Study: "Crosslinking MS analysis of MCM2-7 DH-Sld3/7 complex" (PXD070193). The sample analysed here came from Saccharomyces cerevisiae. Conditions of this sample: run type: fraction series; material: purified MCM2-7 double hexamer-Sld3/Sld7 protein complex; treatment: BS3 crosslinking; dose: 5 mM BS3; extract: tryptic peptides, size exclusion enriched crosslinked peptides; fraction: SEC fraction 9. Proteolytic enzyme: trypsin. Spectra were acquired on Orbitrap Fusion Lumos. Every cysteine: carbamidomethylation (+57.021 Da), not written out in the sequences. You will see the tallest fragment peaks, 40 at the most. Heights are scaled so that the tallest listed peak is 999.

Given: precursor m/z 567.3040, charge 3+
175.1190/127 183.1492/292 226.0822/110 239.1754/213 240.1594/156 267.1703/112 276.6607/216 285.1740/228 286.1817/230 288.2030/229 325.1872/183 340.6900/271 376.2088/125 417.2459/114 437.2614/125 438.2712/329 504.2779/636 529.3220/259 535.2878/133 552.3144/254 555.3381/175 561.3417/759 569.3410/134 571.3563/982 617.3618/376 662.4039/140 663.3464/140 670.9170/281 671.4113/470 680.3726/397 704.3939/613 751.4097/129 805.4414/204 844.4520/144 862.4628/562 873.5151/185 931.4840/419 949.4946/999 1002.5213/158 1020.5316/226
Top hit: PIGGLNQASGTSLSEIR (99%)
Molecular formula: C71H122N22O26 | Calculated mass: 1698.8901 Da | Error: +0.1 ppm | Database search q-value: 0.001 | From protein: Minichromosome maintenance protein 5 (MCM5, P29496) | Protein's organism: Saccharomyces cerevisiae | Peptide ends: one end was not made by the enzyme
Assigned peaks:
y(1)+ 175.1190
y(2)+ 288.2030
y(3)+ 417.2459
y(4)+ 504.2779
y(5)+ 617.3618
y(6)+ 704.3939
y(7)+ 805.4414
y(8)+ 862.4628
y(9)+ 949.4946
y(10)+ 1020.5316
b(4)+ 325.1872
b(5)+ 438.2712
b(6)+ 552.3144
b(7)+ 680.3726
b(8)+ 751.4097
y(8)-H2O+ 844.4520
y(9)-H2O+ 931.4840
y(10)-H2O+ 1002.5213
b(6)-NH3+ 535.2878
b(7)-NH3+ 663.3464
a(2)+ 183.1492